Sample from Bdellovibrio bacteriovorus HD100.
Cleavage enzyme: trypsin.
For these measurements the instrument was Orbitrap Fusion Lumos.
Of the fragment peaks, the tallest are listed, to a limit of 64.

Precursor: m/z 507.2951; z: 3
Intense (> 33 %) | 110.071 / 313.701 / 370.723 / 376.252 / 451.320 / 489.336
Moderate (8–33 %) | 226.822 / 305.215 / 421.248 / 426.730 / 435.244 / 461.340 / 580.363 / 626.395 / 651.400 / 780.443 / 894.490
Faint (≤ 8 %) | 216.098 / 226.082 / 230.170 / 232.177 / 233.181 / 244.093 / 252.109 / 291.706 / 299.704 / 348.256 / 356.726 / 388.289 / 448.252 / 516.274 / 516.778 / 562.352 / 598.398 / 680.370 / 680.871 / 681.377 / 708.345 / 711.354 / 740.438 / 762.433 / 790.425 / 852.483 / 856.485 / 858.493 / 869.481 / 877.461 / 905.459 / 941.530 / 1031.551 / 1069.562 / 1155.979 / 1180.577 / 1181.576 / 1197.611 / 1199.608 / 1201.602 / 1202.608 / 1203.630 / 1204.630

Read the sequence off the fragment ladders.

With m/z 507.2951 and charge 3+, the precursor has a neutral mass of 1518.863 Da.

Start at 19.018 (water plus a proton) and follow the y series from the C-terminus:
y1 451.320: +432.302 = K(+304.21)
y2 580.363: +129.043 = E
y3 651.400: +71.037 = A
y4 780.443: +129.043 = E
y5 894.490: +114.047 = N
y6 1031.551: +137.061 = H
Interval from the last y ion to the full peptide (MH+): 488.32 = tentatively A + L/I, after taking off the terminal +304.21, order unknown

b-ion ladder, read starting at the N-terminus, from a single proton (1.007):
b1 376.252: +375.245 = A with the terminal +304.21
b2 489.336: +113.084 = L/I
b3 626.395: +137.059 = H
b4 740.438: +114.043 = N
b5 869.481: +129.043 = E
b7 1069.562: +200.081 = tentatively A + E, or C + P, order unknown
Mass difference, last b ion to MH+ minus H2O: 432.30 = K(+304.21)

Result: (tmtpro)-AIHNEAEK(tmtpro), 1518.865 Da (calculated). The steps do not tell L from I, so the letters chosen there are not shown by the ladders.

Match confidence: 99%
Peak annotations: 451.320 y1; 580.363 y2; 651.400 y3; 780.443 y4; 894.490 y5; 1031.551 y6; 516.274 y6 2+; 376.252 b1; 489.336 b2; 626.395 b3; 313.701 b3 2+; 740.438 b4; 370.723 b4 2+; 869.481 b5; 435.244 b5 2+; 1069.562 b7; 562.352 y2-H2O; 762.433 y4-H2O; 877.461 y5-NH3; 426.730 b5-NH3 2+; 348.256 a1; 461.340 a2; 598.398 a3; 216.098 internal-NE-CO; 226.082 internal-NE-H2O; 244.093 internal-NE; 252.109 internal-HN; 110.071 H immonium; 305.215 tag ion; 516.778 y6 2+ isotope